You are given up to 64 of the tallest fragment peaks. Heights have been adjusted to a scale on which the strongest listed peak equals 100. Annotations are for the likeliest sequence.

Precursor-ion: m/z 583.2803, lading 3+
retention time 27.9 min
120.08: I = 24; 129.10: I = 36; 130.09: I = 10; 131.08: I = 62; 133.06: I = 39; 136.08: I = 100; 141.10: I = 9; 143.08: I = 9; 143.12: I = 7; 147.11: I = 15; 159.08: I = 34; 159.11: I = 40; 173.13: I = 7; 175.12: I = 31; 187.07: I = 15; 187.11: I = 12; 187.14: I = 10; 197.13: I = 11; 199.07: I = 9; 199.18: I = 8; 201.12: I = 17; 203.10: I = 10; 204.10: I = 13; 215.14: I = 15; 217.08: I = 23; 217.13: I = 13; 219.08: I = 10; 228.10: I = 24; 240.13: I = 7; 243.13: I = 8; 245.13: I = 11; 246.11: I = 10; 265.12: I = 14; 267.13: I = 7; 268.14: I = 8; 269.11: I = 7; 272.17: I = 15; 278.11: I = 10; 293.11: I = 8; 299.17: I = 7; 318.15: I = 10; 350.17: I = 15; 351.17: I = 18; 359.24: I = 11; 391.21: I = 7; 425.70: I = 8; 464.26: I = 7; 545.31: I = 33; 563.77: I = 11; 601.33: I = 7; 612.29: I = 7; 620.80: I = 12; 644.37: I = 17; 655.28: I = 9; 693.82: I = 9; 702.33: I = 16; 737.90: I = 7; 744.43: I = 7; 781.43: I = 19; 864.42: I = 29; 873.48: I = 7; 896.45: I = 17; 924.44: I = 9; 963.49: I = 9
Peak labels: 175.12 -> y1, 359.24 -> y3, 545.31 -> y5, 644.37 -> y6, 781.43 -> y7, 391.21 -> y7²⁺, 896.45 -> y8, 563.77 -> y10²⁺, 620.80 -> y11²⁺, 702.33 -> y12²⁺, 159.08 -> b2, 246.11 -> b3, 612.29 -> y11-NH3²⁺, 693.82 -> y12-NH3²⁺, 228.10 -> b3-H2O, 131.08 -> a2, 159.11 -> int. SV-CO, 187.07 -> int. GE, 187.11 -> int. SV, 278.11 -> int. YN, 350.17 -> int. SVY, 136.08 -> immonium Y
Candidates, best first:
1. SASVYNTEDHVGEAIR (0.99)
Modified residues: none; Calculated monoisotopic mass: 1746.8173 Da; Precursor error: +1.0 ppm; Bond coverage: 11 of 15; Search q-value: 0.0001; Protein match: Aldo-keto reductase family 1 member C21 (Akr1c21, Q91WR5); Position in protein: 51-66; Taxon: Mus musculus; Neutral mass: 1746.819 Da; Cleavage: one end was not made by the enzyme; Order taken from the database: S1-A2, T7-E8, G12-E13, A14-I15

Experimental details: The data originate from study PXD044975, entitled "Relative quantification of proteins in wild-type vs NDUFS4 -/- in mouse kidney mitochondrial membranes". Origin (species): Mus musculus. Conditions of this sample: material: kidney mitochondrial membranes; genotype: Ndufs4 knockout (-/-); health: Leigh syndrome model; time: age 4-5 weeks. Proteins were subjected to digestion with trypsin. Instrument: Q Exactive HF; fragmentation: HCD.